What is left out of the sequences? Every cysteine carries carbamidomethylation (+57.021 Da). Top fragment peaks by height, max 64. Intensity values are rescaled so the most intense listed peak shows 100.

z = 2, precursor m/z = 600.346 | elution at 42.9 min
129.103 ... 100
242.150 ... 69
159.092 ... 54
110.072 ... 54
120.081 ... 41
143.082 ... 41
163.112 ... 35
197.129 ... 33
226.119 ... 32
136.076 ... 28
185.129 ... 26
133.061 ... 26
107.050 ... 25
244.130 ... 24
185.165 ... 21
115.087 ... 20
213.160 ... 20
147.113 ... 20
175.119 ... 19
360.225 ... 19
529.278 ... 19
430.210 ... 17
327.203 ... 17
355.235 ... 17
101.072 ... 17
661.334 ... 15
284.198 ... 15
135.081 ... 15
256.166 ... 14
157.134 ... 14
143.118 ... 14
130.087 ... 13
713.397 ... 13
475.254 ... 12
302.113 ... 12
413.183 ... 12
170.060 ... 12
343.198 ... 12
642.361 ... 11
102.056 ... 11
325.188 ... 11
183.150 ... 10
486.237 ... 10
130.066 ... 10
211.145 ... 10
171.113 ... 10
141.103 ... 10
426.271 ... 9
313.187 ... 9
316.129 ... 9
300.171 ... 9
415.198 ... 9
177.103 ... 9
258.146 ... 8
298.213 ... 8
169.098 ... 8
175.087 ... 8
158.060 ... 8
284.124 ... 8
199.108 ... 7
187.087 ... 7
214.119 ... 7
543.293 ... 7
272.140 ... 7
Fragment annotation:
242.150	b(3)
159.092	immonium W
143.082	b(2)
133.061	y(1)
115.087	a(2)
360.225	y(3)
529.278	int WDKV
430.210	int WDK
355.235	b(4)
661.334	y(5)
284.198	int AVL
475.254	y(4)
343.198	y(3)-NH3
486.237	int ALWD
426.271	b(5)
415.198	int LWD
298.213	int LAL
214.119	y(2)-H2O
543.293	int LWDK
Interpretation: AAVLALWDKVN, probability 0.99
PTMs: none; Monoisotopic mass: 1198.6710 Da; Share of listed intensity explained: 32%; Bond coverage: 8 of 10; Source protein: Hemoglobin subunit beta (HBB, P02062); Neutral mass: 1198.677 Da; Specificity: one end was not made by the enzyme; Stretches of unproven order: K9-V10

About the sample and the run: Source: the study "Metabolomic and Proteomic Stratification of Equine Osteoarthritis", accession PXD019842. Material from Equus caballus was analysed. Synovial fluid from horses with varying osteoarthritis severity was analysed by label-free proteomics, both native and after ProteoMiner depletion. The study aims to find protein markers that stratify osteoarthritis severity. Sample details: material: synovial fluid; extract: native (no depletion). Digestion was done with trypsin. Spectra from Q Exactive.